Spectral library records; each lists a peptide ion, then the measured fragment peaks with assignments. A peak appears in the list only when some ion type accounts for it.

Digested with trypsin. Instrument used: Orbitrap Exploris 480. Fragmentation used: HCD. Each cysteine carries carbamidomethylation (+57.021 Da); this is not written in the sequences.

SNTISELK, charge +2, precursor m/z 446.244
{129.10, 999} <y1-H2O>
{130.09, 390} <y1-NH3>
{147.11, 581} <y1>
{202.08, 121} <b2>
{260.20, 209} <y2>
{476.27, 203} <y4>
{589.36, 91} <y5>
{690.40, 124} <y6>
Match confidence: 0.99

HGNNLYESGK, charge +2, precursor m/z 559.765
{110.07, 999} <H immonium>
{129.10, 116} <y1-H2O>
{130.09, 17} <y1-NH3>
{136.08, 21} <Y immonium>
{147.11, 62} <y1>
{195.09, 22} <b2>
{204.13, 25} <y2>
{536.26, 17} <b5>
{550.76, 40} <precursor-H2O++>
{981.46, 482} <y9>
Match confidence: 0.99

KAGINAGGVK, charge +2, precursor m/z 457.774
{129.10, 500} <y1-H2O>
{130.09, 370} <y1-NH3>
{147.11, 999} <y1>
{183.11, 15} <b2-NH3>
{200.14, 20} <b2>
{240.13, 13} <b3-NH3>
{246.18, 11} <y2>
{300.13, 12} <internal NAGG>
{303.20, 19} <y3>
{306.68, 14} <b7++>
{356.19, 10} <internal AGIN>
{360.22, 37} <y4>
{431.26, 31} <y5>
{449.26, 47} <precursor-NH3++>
{545.30, 65} <y6>
{612.35, 11} <b7>
{658.39, 14} <y7>
{669.36, 33} <b8>
{715.41, 152} <y8>
{740.44, 20} <a9>
{768.44, 31} <b9>
{786.45, 218} <y9>
Match confidence: 0.99

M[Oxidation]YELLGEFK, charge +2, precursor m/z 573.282
{120.08, 999} <F immonium>
{129.10, 228} <y1-H2O>
{130.09, 114} <y1-NH3>
{136.08, 619} <Y immonium>
{147.11, 179} <y1>
{283.11, 258} <a2>
{294.18, 248} <y2>
{311.11, 120} <b2>
{440.15, 115} <b3>
{480.24, 208} <y4>
{541.28, 107} <precursor-CH4SO++>
{593.33, 181} <y5>
{706.41, 222} <y6>
{835.45, 190} <y7>
Match confidence: 0.99

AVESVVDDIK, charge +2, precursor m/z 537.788
{129.10, 45} <y1-H2O>
{130.09, 27} <y1-NH3>
{143.12, 999} <a2>
{147.11, 103} <y1>
{159.11, 17} <internal SV-CO>
{171.11, 406} <b2>
{187.11, 36} <internal SV>
{199.07, 44} <internal ES-H2O>
{201.12, 43} <internal VE-CO>
{217.08, 29} <internal ES>
{229.12, 36} <internal VE>
{260.20, 179} <y2>
{298.14, 76} <internal VES-H2O>
{300.16, 41} <b3>
{316.15, 61} <internal VES>
{330.13, 120} <internal VDD>
{344.14, 16} <internal DDI>
{369.18, 55} <b4-H2O>
{375.22, 94} <y3>
{387.19, 23} <b4>
{415.22, 58} <internal VESV>
{429.20, 39} <internal VVDD>
{443.21, 24} <internal VDDI>
{472.24, 19} <y4-H2O>
{490.25, 197} <y4>
{589.32, 260} <y5>
{688.39, 102} <y6>
{775.42, 285} <y7>
{886.45, 109} <y8-H2O>
{904.46, 386} <y8>
Match confidence: 0.99

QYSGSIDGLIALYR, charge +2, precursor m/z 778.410
{136.08, 794} <Y immonium>
{157.13, 310} <internal IA-CO>
{173.13, 286} <internal SI-CO>
{175.12, 497} <y1>
{185.13, 222} <internal IA>
{201.12, 274} <internal SI>
{223.11, 210} <internal YS-CO>
{229.12, 168} <internal ID>
{251.10, 202} <internal YS>
{264.13, 594} <a2>
{274.12, 221} <b2-H2O>
{292.13, 173} <b2>
{522.30, 339} <y4>
{635.39, 329} <y5>
{769.40, 519} <precursor-H2O++>
{805.49, 892} <y7>
{920.52, 946} <y8>
{1033.61, 434} <y9>
{1120.64, 204} <y10>
{1177.66, 416} <y11>
{1264.69, 999} <y12>
Match confidence: 0.99